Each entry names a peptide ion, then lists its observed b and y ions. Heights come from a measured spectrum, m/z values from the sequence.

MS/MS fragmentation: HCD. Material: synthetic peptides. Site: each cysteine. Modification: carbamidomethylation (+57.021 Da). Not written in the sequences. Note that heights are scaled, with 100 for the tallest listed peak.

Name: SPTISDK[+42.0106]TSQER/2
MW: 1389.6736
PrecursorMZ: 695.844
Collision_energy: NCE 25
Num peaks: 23
175.12 6 y(1)
185.09 12 b(2)
286.14 17 b(3)
304.16 6 y(2)
399.22 16 b(4)
432.22 6 y(3)
486.26 8 b(5)
496.74 5 y(8)²⁺
519.25 16 y(4)
553.28 3 y(9)²⁺
601.28 5 b(6)
603.80 12 y(10)²⁺
620.30 19 y(5)
652.33 19 y(11)²⁺
771.39 6 b(7)
790.41 13 y(6)
872.44 4 b(8)
905.43 24 y(7)
992.46 100 y(8)
1087.53 2 b(10)
1105.55 22 y(9)
1206.60 16 y(10)
1216.57 2 b(11)

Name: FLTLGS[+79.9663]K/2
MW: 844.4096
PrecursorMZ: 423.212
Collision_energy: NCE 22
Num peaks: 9
147.11 2 y(1)
261.16 59 b(2)
293.14 3 y(5)²⁺
349.68 1 y(6)²⁺
362.21 10 b(3)
371.13 5 y(3)
484.22 11 y(4)
585.26 100 y(5)
698.35 11 y(6)

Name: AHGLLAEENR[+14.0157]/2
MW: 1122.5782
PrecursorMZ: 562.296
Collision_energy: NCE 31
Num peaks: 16
189.13 4 y(1)
209.10 68 b(2)
266.12 25 b(3)
303.18 11 y(2)
379.21 15 b(4)
432.22 6 y(3)
492.29 9 b(5)
526.78 43 y(9)²⁺
561.26 9 y(4)
563.33 3 b(6)
632.30 29 y(5)
692.37 1 b(7)
745.38 33 y(6)
821.42 1 b(8)
858.47 15 y(7)
915.49 100 y(8)

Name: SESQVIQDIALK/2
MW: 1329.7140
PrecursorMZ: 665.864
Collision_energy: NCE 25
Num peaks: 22
147.11 10 y(1)
217.08 37 b(2)
260.20 9 y(2)
304.11 9 b(3)
331.23 17 y(3)
432.17 17 b(4)
444.32 6 y(4)
514.31 5 y(9)²⁺
531.24 30 b(5)
557.83 27 y(10)²⁺
559.34 15 y(5)
644.33 7 b(6)
687.40 42 y(6)
772.38 2 b(7)
800.49 100 y(7)
887.41 3 b(8)
899.56 58 y(8)
1000.49 3 b(9)
1027.61 11 y(9)
1071.53 4 b(10)
1114.65 34 y(10)
1184.62 2 b(11)

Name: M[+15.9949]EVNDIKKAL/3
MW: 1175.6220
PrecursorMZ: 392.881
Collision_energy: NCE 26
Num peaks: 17
132.10 11 y(1)
203.14 4 y(2)
230.17 3 y(4)²⁺
277.09 7 b(2)
286.71 100 y(5)²⁺
331.23 10 y(3)
344.22 4 y(6)²⁺
376.15 6 b(3)
401.25 26 y(7)²⁺
450.78 30 y(8)²⁺
459.33 36 y(4)
515.30 11 y(9)²⁺
523.27 1 b(9)²⁺
572.41 4 y(5)
605.22 7 b(5)
687.44 4 y(6)
801.48 4 y(7)

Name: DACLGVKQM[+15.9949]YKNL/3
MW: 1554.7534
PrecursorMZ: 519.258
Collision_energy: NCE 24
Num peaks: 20
132.10 2 y(1)
187.07 12 b(2)
246.14 2 y(2)
347.10 28 b(3)
374.24 1 y(3)
406.70 1 y(6)²⁺
460.19 4 b(4)
470.75 9 y(7)²⁺
517.21 2 b(5)
520.28 7 y(8)²⁺
537.30 2 y(4)
548.79 100 y(9)²⁺
605.34 76 y(10)²⁺
655.82 1 b(11)²⁺
684.34 2 y(5)
685.35 63 y(11)²⁺
712.84 4 b(12)²⁺
720.87 2 y(12)²⁺
812.40 1 y(6)
940.49 1 y(7)

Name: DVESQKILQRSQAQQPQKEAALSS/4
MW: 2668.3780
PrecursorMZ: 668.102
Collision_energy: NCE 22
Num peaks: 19
106.05 30 y(1)
193.08 65 y(2)
215.10 5 b(2)
306.17 3 y(3)
465.75 8 y(9)²⁺
537.95 5 b(14)³⁺
580.64 8 b(15)³⁺
706.88 5 b(12)²⁺
741.39 5 b(19)³⁺
742.40 8 b(13)²⁺
765.07 11 b(20)³⁺
788.75 57 b(21)³⁺
806.43 27 b(14)²⁺
826.44 100 b(22)³⁺
855.45 32 b(23)³⁺
870.46 62 b(15)²⁺
930.49 8 y(9)
983.01 16 b(17)²⁺
992.03 3 y(18)²⁺

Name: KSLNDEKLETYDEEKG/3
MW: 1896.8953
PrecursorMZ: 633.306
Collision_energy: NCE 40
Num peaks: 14
204.13 100 y(2)
216.13 12 b(2)
329.22 19 b(3)
333.18 19 y(3)
443.26 12 b(4)
462.22 12 y(4)
558.29 31 b(5)
577.25 25 y(5)
687.33 44 b(6)
740.31 12 y(6)
815.43 31 b(7)
841.36 31 y(7)
970.40 12 y(8)
1083.48 19 y(9)

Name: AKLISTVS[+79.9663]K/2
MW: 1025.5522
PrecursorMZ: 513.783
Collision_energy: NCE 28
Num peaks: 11
147.11 4 y(1)
200.14 100 b(2)
313.22 35 b(3)
314.11 5 y(2)
426.31 17 b(4)
478.26 2 y(8)²⁺
601.26 19 y(5)
614.39 2 b(6)
713.46 4 b(7)
714.34 19 y(6)
827.43 39 y(7)

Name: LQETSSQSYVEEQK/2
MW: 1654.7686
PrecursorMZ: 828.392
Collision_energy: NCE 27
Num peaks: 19
147.11 7 y(1)
242.15 91 b(2)
275.17 13 y(2)
371.19 28 b(3)
404.21 13 y(3)
472.24 15 b(4)
533.26 30 y(4)
632.33 20 y(5)
707.82 4 y(12)²⁺
771.85 8 y(13)²⁺
774.36 4 b(7)
795.39 17 y(6)
882.42 37 y(7)
1010.48 18 y(8)
1097.51 41 y(9)
1123.53 6 b(10)
1184.54 56 y(10)
1285.59 55 y(11)
1414.63 100 y(12)

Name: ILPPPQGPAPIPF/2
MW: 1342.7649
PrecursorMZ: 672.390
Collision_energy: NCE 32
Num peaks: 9
227.18 2 b(2)
263.14 100 y(2)
473.28 1 y(4)
703.41 2 b(7)
871.50 3 b(9)
968.56 2 b(10)
1020.55 1 y(10)
1081.64 8 b(11)
1117.60 1 y(11)

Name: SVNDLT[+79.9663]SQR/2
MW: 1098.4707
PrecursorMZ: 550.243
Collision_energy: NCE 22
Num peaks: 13
175.12 5 y(1)
187.11 45 b(2)
301.15 9 b(3)
303.18 4 y(2)
390.21 9 y(3)
416.18 10 b(4)
457.19 67 y(7)²⁺
506.73 5 y(8)²⁺
529.26 7 b(5)
571.22 22 y(4)
684.31 15 y(5)
799.33 21 y(6)
913.38 100 y(7)

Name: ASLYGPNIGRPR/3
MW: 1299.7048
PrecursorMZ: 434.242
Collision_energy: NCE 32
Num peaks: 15
159.08 7 b(2)
175.12 5 y(1)
272.17 7 y(2)
299.69 1 y(5)²⁺
405.24 22 y(7)²⁺
433.75 91 y(8)²⁺
485.29 6 y(4)
515.28 100 b(10)²⁺
571.83 25 y(10)²⁺
598.38 2 y(5)
615.34 12 y(11)²⁺
712.42 2 y(6)
809.47 1 y(7)
866.50 3 y(8)
873.45 2 b(9)